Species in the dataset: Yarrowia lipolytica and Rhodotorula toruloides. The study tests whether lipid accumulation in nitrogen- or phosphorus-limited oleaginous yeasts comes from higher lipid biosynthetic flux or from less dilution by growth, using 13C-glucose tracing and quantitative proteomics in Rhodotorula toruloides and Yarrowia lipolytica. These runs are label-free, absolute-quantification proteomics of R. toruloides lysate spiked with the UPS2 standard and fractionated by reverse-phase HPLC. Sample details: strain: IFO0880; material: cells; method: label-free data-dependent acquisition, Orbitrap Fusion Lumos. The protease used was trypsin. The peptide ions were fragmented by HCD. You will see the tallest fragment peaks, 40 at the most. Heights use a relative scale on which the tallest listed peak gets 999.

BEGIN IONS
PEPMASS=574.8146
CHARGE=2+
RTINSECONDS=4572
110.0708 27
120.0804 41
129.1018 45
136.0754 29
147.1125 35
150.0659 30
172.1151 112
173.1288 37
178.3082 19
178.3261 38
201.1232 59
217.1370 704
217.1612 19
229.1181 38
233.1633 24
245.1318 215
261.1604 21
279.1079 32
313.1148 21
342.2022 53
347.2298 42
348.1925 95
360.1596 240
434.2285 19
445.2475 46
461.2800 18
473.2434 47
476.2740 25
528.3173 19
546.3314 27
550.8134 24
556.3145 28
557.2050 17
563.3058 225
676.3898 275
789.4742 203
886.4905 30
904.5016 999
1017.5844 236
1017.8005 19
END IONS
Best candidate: MLDLLSESLK (99%)
Modifications: none
Monoisotopic mass: 1147.6159 Da
Precursor mass error: -1.1 ppm
Cleavages seen: 8 of 9
Order taken from the database: S8-L9
Peak identities: y8 904.5016 | a2 217.1370 | y6 676.3898 | b3 360.1596 | y9 1017.5844 | y5 563.3058 | b2 245.1318 | y7 789.4742 | internal-LS 201.1232 | internal-LDL 342.2022 | b4 473.2434 | a4 445.2475 | y1-H2O 129.1018 | y3 347.2298 | internal-LD 229.1181 | internal-LS-CO 173.1288 | y1 147.1125 | y8-H2O 886.4905 | y4 476.2740